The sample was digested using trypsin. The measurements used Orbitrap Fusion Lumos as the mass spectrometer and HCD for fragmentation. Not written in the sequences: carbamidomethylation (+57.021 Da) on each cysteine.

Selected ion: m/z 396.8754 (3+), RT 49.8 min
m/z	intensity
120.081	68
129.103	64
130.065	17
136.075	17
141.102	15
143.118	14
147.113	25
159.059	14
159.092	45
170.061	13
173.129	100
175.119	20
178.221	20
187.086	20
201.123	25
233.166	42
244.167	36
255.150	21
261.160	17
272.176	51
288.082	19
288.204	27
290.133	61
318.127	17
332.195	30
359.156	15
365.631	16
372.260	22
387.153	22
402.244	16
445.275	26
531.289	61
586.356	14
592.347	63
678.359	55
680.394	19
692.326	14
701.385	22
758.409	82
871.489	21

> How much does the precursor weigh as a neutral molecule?
That works out to 1187.604 Da: (m/z − 1.00728) × 3.

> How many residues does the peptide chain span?
Its length is 10 residues.

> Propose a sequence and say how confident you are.
MWLGDDVKPK - almost certain, 99%

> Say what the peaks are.
147.113 (y(1)), 244.167 (y(2)), 372.260 (y(3)), 586.356 (y(5)), 701.385 (y(6)), 758.409 (y(7)), 871.489 (y(8)), 318.127 (b(2)), 129.103 (y(1)-H2O), 290.133 (a(2)), 288.082 (int. GDD), 387.153 (int. GDDV), 159.092 (immonium W)

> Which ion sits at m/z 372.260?
The peak at m/z 372.260 belongs to y(3), i.e. the last 3 residues (KPK), charge 1+.